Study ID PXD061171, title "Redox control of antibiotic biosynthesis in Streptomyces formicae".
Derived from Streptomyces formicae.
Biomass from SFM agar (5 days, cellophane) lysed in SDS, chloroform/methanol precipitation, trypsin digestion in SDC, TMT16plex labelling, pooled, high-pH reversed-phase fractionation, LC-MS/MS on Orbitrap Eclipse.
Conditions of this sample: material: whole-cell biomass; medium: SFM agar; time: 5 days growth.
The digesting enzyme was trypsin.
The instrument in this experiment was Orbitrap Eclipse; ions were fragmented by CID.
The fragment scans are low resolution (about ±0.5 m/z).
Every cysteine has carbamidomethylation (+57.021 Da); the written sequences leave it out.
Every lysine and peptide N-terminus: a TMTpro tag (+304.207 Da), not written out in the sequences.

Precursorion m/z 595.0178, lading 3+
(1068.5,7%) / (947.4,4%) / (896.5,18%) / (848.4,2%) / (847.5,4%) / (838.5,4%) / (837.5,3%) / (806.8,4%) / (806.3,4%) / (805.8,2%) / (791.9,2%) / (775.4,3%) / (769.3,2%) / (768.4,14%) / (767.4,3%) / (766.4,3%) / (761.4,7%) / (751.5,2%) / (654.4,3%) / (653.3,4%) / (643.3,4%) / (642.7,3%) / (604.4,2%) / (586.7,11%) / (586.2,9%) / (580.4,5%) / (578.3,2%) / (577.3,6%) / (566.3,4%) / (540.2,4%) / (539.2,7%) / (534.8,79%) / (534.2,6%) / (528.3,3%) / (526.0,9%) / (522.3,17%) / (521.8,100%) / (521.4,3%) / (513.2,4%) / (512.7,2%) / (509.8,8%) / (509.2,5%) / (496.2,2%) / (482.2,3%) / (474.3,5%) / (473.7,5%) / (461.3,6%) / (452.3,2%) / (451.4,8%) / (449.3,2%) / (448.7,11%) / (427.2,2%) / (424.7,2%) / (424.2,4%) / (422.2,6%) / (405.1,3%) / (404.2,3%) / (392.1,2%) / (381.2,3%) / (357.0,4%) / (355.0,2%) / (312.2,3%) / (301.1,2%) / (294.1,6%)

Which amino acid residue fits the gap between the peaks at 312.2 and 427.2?
The distance between the peaks is 115.0, which fits the residue mass of aspartate (D), 115.0.

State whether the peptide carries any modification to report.
Modifications to report: none.

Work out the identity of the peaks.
{"y2 +HR": 312.2, "y3 +D": 427.2, "y5 +LL": 653.3, "y6 +L": 766.4, "y7 +A": 837.5, "b6": 847.5, "y4-H2O": 522.3, "b6 13C": 848.4}

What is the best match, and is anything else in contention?
  ETLAAGVALLLDHR (secure, 99%)

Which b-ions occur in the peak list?
b6.